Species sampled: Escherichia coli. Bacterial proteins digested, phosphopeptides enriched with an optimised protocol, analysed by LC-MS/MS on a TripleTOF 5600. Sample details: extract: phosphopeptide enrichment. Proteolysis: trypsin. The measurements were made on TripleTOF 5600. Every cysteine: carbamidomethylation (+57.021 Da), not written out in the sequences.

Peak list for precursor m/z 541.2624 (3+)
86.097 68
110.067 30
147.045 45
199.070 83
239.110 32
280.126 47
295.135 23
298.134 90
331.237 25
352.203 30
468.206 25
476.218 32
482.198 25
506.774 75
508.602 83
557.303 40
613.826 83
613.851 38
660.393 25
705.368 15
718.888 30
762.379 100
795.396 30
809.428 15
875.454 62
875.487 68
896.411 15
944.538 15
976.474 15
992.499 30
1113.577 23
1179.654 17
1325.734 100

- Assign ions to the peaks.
  86.10	imm. L/I
199.07	b2-H3PO4
331.24	y3
352.20	int. LTH
506.77	y9++
508.60	precursor-H3PO4+++
557.30	y10++
613.83	y11++
705.37	y6
718.89	y13-H2O++
762.38	y7
875.45	y8
1113.58	y10
1325.73	y12

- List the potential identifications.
  S(+79.97)EVLTHIGNEMLAK, high, 99%

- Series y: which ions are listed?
  y3, y6, y7, y8, y9, y10, y11 and y12.

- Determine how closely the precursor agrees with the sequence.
  +4.4 ppm, based on a calculated m/z of 541.2600.

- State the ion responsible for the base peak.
  The ion at m/z 1325.734 is y12, corresponding to the last 12 residues (VLTHIGNEMLAK), charge 1+.

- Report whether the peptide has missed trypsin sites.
  There are none.